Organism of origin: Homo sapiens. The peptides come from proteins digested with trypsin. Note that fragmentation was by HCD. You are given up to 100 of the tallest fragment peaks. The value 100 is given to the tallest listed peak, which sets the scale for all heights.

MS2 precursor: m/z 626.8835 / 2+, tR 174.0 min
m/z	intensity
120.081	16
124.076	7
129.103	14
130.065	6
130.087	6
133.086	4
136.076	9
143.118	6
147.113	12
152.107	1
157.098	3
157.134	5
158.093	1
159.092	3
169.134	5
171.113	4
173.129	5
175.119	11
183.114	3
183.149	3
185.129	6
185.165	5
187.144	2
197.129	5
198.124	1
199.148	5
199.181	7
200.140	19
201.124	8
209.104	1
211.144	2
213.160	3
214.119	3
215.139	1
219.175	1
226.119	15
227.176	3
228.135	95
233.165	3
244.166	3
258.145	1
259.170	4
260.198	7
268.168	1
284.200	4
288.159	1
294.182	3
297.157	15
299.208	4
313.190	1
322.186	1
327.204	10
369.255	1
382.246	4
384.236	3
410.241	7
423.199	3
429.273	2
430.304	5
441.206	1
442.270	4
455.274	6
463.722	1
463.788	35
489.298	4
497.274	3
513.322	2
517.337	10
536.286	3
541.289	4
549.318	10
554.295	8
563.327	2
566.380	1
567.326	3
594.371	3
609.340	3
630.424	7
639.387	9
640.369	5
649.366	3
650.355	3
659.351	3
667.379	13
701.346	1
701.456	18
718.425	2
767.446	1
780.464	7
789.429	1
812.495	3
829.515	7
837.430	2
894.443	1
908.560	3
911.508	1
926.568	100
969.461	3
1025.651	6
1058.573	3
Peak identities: y9 at 926.568, b2 at 228.135, y9^2 at 463.788, a2 at 200.140, y7 at 701.456, internal PQA at 297.157, internal PQ at 226.119, y1-H2O at 129.103, y1 at 147.113, b3 at 327.204, y5 at 517.337, internal LS at 201.124, internal PQALSG at 554.295, internal PQAL at 410.241, y8 at 829.515, y2 at 260.198, y6 at 630.424, internal II-CO at 199.181, y1-NH3 at 130.087, internal AL at 185.129, internal GI-CO at 143.118, y9-NH3^2 at 455.274, internal IV-CO at 185.165, internal AL-CO at 157.134, internal VP at 197.129, y4 at 430.304, internal VP-CO at 169.134, internal LS-CO at 173.129, a3 at 299.208, internal GI at 171.113, internal GII at 284.200, y8-NH3 at 812.495, internal II at 227.176, internal LS-H2O at 183.114, y9-H2O at 908.560, internal PQALS at 497.274, internal IV at 213.160, y10^2 at 513.322, b7-H2O at 718.425, internal QAL at 313.190, internal PQ-CO at 198.124, internal LSG at 258.145
Interpretation: [Carbamyl]-AIVPQALSGIIK 0.99
PTMs: carbamylation on the N-terminus
Calculated monoisotopic mass: 1251.7551 Da
Precursor mass error: -2.1 ppm
Bonds covered: 9 of 11
From protein: Lysine-specific demethylase 2A (KDM2A, Q9Y2K7)
Location: 940-951
Organism: Homo sapiens
Residues the ladder does not order: A1-I2, G9-I10